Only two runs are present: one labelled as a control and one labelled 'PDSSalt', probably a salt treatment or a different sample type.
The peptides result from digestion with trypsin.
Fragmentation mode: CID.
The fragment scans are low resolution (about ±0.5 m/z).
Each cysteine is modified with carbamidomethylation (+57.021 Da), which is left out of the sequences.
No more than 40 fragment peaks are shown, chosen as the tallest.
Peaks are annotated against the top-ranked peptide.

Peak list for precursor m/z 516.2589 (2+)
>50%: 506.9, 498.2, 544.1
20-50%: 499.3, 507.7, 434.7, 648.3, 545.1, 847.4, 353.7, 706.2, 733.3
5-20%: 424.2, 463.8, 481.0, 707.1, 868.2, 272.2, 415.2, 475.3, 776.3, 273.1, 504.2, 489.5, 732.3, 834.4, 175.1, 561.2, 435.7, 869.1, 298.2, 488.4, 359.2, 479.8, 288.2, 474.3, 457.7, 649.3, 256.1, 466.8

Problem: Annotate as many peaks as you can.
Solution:
- 175.1: y1
- 256.1: b3
- 272.2: y2
- 359.2: y3
- 424.2: y8^2
- 474.3: y4
- 506.9: precursor-H2O^2
- 561.2: y5
- 648.3: y6
- 649.3: y6 13C
- 776.3: y7
- 847.4: y8

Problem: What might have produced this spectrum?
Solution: LAAQSSDSPR, probability 99%